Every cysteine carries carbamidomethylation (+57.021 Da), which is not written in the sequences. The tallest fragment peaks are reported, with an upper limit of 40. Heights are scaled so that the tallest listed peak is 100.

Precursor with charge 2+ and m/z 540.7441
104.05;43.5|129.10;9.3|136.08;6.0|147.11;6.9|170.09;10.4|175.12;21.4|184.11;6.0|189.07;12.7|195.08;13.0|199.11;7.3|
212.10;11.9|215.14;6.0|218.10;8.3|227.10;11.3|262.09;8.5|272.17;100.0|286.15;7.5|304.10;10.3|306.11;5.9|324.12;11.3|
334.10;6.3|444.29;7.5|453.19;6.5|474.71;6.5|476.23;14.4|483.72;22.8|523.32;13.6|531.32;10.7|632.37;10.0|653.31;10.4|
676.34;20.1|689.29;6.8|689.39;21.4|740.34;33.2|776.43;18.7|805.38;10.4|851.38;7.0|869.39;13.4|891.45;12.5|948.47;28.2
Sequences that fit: {"NPESISMM(+15.99)R": "50%", "NPESISM(+15.99)MR": "50%"}
Observed mass: 1079.474 Da
Assigned peaks for the leading candidate: y1+ 175.12, y3+ 453.19, y5+ 653.31, y6+ 740.34, y7+ 869.39, y8++ 483.72, b2+ 212.10, y4-CH4SO+ 476.23, y6-CH4SO+ 676.34, y7-CH4SO+ 805.38, y7-H2O+ 851.38, y8-H2O++ 474.71, b2-NH3+ 195.08, b3-NH3+ 324.12, a2+ 184.11, Imm-M 104.05
Probably mixed in: MGDSGTSGVLR (2+, m/z 540.26): b2+ 189.07, b3+ 304.10, y4+ 444.29, y5+ 531.32, y6+ 632.37, y7+ 689.39, y8+ 776.43, y9+ 891.45, y10+ 948.47

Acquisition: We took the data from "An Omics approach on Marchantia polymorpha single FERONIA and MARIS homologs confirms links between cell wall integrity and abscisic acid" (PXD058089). Species of origin: Marchantia polymorpha. Recorded for this sample: run type: fraction series; material: thallus with rhizoids; pooled conditions: Tak-1, Tak-2, Mpfer-1, Mpmri-1; extract: strong cation exchange fractionation; fraction: SCX fraction 6. Digestion enzyme: trypsin. For these measurements the instrument was Q Exactive Plus and fragmentation was done by HCD.